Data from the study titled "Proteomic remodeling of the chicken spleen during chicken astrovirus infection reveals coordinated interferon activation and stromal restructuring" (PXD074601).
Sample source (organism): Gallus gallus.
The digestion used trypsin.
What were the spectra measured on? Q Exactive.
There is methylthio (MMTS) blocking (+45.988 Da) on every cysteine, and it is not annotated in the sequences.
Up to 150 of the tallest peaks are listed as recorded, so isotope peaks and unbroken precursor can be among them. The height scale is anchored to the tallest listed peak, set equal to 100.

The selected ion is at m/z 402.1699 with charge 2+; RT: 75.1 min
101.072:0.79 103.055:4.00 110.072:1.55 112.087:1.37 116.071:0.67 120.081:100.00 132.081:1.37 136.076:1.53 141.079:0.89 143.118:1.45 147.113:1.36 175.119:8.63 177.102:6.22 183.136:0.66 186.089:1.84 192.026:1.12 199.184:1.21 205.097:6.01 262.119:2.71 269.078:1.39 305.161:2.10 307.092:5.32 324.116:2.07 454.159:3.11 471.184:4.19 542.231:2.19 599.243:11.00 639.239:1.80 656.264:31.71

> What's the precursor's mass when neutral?
The m/z less the proton mass (1.00728), all multiplied by 2, is 802.325 Da.

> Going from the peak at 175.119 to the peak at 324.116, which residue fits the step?
Subtraction gives 148.997, which matches the residue mass of cysteine (C) with methylthio (MMTS) blocking (148.997).

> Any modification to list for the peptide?
Nope.

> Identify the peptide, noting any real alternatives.
FGGAFCR - 0.99

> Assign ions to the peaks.
Imm-R-17 at 112.087, Imm-F at 120.081, y1 at 175.119, a2 at 177.102, int(GGA) at 186.089, b2 at 205.097, b3 at 262.119, y2-17 at 307.092, y2 at 324.116, y3-17 at 454.159, y3 at 471.184, y5 at 599.243, y6-17 at 639.239, y6 at 656.264

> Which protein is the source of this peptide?
Purine rich element binding protein B (LOC107049543, A0A8V0ZEG5), residues 294 to 300.

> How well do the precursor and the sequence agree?
Compared with the calculated m/z (402.1700), the error amounts to -0.3 ppm.